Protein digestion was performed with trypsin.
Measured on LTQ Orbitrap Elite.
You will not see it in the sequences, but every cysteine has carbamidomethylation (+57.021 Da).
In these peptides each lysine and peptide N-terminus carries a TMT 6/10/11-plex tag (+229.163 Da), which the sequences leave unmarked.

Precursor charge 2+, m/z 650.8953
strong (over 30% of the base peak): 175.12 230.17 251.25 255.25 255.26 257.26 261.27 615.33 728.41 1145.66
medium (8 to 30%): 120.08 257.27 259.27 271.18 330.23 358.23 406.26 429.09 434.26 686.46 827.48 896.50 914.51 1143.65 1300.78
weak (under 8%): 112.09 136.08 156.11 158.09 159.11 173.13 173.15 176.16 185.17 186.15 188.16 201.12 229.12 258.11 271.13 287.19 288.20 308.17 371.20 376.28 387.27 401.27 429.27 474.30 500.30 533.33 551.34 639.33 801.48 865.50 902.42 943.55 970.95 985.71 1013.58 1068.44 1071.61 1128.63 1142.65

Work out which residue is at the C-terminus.
R (arginine).

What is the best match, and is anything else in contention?
QAADLVSVLR, firm

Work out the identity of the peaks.
  112.09 immonium R-NH3
  158.09 y1-NH3
  175.12 y1
  230.17 intact tag
  258.11 int AAD
  271.18 y2-NH3
  287.19 y5++
  288.20 y2
  330.23 a1
  358.23 b1
  371.20 int AADL
  387.27 y3
  401.27 a2
  429.27 b2
  474.30 y4
  500.30 b3
  615.33 b4
  686.46 y6
  728.41 b5
  801.48 y7
  827.48 b6
  896.50 b7-H2O
  914.51 b7
  943.55 y9
  1013.58 b8
  1300.78 precursor

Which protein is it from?
RNA helicase (A0A3Q2EBS6), residues 455 to 464.

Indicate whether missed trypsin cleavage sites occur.
Missed cleavages: none.

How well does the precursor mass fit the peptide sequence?
+3.6 ppm, based on a calculated m/z of 650.8929.

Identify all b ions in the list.
b1, b2, b3, b4, b5, b6, b7 and b8.